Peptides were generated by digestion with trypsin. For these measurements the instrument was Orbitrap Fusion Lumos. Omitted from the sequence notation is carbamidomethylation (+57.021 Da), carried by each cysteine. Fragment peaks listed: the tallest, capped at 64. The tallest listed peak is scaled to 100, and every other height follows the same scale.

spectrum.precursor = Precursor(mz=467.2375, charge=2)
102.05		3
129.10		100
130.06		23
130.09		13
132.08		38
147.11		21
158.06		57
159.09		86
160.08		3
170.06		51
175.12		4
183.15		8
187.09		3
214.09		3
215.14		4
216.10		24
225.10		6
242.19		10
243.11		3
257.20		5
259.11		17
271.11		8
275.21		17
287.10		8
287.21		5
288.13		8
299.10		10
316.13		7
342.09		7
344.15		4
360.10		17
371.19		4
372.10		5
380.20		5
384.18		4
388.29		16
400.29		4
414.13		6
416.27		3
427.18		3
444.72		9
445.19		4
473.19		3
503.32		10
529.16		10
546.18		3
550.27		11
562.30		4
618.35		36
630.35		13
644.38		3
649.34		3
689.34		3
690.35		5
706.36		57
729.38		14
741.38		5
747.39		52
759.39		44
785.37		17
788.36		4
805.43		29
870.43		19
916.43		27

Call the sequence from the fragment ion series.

The precursor sits at m/z 467.2375 with charge 2+, so the neutral mass is 932.460 Da.

y ions read from the C-terminal end; the starting point is water plus a proton (19.018):
y1 147.11: +128.09 = K
y2 275.21: +128.10 = K
y3 388.29: +113.08 = L/I
y4 503.32: +115.03 = D
y5 618.35: +115.03 = D
y6 747.39: +129.04 = E
Delta mass, final y ion to intact peptide (MH+): 186.08 = W

b series, reading in from the N-terminus, initial value a proton (1.007):
b2 316.13: +315.12 = a gap, perhaps E + W
b4 546.18: +230.05 = perhaps D + D
From: last b ion; to: whole peptide (MH+ - H2O); difference: 369.28 = an unresolved gap

The matched peptide reads WEDDLKK and has a calculated mass of 932.460 Da. The mass differences alone cannot distinguish L from I.

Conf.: near certain, 99%
Ion assignments: 129.10: y1-H2O | 159.09: Imm-W | 747.39: y6 | 618.35: y5 | 147.11: y1 | 360.10: int EDD | 275.21: y2 | 388.29: y3 | 729.38: y6-H2O | 130.09: y1-NH3 | 503.32: y4 | 288.13: a2 | 316.13: b2 | 342.09: int EDD-H2O | 257.20: y2-H2O | 344.15: int DDL | 102.05: Imm-E | 546.18: b4 | 473.19: int EDDL